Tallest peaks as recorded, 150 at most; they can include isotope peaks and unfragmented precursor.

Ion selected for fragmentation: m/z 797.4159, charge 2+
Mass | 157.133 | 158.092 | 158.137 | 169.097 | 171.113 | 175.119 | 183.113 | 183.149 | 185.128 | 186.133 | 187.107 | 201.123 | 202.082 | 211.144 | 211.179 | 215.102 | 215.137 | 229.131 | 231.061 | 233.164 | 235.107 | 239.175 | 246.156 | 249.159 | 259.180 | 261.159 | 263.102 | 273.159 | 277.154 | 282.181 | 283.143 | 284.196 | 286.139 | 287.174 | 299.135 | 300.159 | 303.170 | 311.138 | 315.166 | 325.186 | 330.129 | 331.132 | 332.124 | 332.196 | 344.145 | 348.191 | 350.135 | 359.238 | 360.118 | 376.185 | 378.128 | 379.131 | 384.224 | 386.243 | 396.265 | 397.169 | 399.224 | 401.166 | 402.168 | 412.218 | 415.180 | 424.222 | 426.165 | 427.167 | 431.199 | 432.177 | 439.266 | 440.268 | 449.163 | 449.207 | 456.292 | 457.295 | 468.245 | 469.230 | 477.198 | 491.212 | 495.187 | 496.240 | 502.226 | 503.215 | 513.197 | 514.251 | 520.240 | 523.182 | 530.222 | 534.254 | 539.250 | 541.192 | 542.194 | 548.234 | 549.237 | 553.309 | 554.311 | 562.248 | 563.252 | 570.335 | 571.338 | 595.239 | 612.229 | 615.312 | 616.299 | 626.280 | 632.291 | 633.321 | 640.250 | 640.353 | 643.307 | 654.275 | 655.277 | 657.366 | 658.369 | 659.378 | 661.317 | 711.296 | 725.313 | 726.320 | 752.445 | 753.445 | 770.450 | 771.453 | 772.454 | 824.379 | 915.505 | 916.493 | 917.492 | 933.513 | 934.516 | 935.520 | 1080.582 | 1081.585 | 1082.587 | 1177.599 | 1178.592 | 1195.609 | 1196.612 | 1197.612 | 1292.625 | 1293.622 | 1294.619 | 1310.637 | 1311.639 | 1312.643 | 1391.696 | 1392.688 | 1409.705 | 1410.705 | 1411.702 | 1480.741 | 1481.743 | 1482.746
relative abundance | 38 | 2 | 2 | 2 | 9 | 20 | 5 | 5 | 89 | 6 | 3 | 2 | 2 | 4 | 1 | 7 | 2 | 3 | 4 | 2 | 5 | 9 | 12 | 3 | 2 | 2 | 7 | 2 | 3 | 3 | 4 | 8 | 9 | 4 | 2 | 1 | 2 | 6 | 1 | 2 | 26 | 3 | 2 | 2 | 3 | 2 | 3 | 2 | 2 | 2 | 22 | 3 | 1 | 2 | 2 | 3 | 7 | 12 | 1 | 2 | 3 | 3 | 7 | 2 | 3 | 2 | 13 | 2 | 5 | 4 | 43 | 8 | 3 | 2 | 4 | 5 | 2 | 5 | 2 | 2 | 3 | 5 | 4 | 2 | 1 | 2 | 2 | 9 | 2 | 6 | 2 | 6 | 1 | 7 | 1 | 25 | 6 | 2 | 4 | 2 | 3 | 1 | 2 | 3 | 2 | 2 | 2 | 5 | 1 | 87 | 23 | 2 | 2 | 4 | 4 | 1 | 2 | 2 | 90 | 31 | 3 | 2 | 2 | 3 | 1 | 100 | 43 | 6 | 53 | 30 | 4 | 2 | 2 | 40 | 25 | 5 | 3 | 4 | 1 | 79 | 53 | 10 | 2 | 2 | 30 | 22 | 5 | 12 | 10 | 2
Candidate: IAVDDFYLSNPIAR [99%]
Modified residues: none | Elemental formula: C73H112N18O22 | Matched intensity: 90% | Backbone bonds with an ion: 13 of 13 | Source protein: NADH-quinone oxidoreductase (nuoG, Q5LPS5) | Protein positions: 638-651 | Observed mass: 1592.817 Da | Order not fixed by the main ion series: none
Fragment ions: 157.133 -> a(2), 158.092 -> y(1)-NH3, 158.137 -> a(2) M+1, 171.113 -> AV internal, 175.119 -> y(1), 183.113 -> LS-H2O internal, 183.149 -> PI-CO internal, 185.128 -> b(2), 186.133 -> b(2) M+1, 187.107 -> VD-CO internal, 201.123 -> LS internal, 202.082 -> SN internal, 211.144 -> PI internal, 215.102 -> VD internal, 229.131 -> y(2)-NH3, 231.061 -> DD internal, 235.107 -> DF-CO internal, 246.156 -> y(2), 249.159 -> YL-CO internal, 263.102 -> DF internal, 277.154 -> YL internal, 282.181 -> PIA internal, 283.143 -> FY-CO internal, 284.196 -> b(3), 286.139 -> AVD internal, 299.135 -> SNP internal, 311.138 -> FY internal, 315.166 -> LSN internal, 325.186 -> NPI internal, 330.129 -> VDD internal, 331.132 -> VDD internal M+1, 359.238 -> y(3), 378.128 -> DDF internal, 379.131 -> DDF internal M+1, 399.224 -> b(4), 401.166 -> AVDD internal, 402.168 -> AVDD internal M+1, 412.218 -> LSNP internal, 424.222 -> FYL internal, 426.165 -> DFY internal, 427.167 -> DFY internal M+1, 439.266 -> y(4)-NH3, 440.268 -> y(4)-NH3 M+1, 456.292 -> y(4), 457.295 -> y(4) M+1, 477.198 -> VDDF internal, 496.240 -> b(5)-H2O, 514.251 -> b(5), 539.250 -> DFYL internal, 541.192 -> DDFY internal, 542.194 -> DDFY internal M+1, 553.309 -> y(5)-NH3, 554.311 -> y(5)-NH3 M+1, 570.335 -> y(5), 571.338 -> y(5) M+1, 633.321 -> a(6), 643.307 -> b(6)-H2O, 657.366 -> y(6), 658.369 -> y(6) M+1, 659.378 -> y(6) M+2, 661.317 -> b(6), 752.445 -> y(7)-H2O, 753.445 -> y(7)-H2O M+1, 770.450 -> y(7), 771.453 -> y(7) M+1, 772.454 -> y(7) M+2, 824.379 -> b(7), 915.505 -> y(8)-H2O, 916.493 -> y(8)-NH3, 917.492 -> y(8)-NH3 M+1, 933.513 -> y(8), 934.516 -> y(8) M+1, 935.520 -> y(8) M+2, 1080.582 -> y(9), 1081.585 -> y(9) M+1, 1082.587 -> y(9) M+2, 1177.599 -> y(10)-H2O, 1178.592 -> y(10)-NH3, 1195.609 -> y(10), 1196.612 -> y(10) M+1, 1197.612 -> y(10) M+2, 1292.625 -> y(11)-H2O, 1293.622 -> y(11)-H2O M+1, 1294.619 -> y(11)-H2O M+2, 1310.637 -> y(11), 1311.639 -> y(11) M+1, 1312.643 -> y(11) M+2, 1391.696 -> y(12)-H2O, 1392.688 -> y(12)-H2O M+1, 1409.705 -> y(12), 1410.705 -> y(12) M+1, 1411.702 -> y(12) M+2, 1480.741 -> y(13), 1481.743 -> y(13) M+1, 1482.746 -> y(13) M+2

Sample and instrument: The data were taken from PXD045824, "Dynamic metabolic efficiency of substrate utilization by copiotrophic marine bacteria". Organisms in this study: Alteromonas macleodii and Ruegeria pomeroyi DSS-3. Conditions of this sample: strain: DSS-3; material: cells; medium: glucose + acetate. Digestion enzyme: trypsin. MS instrument: Orbitrap Fusion.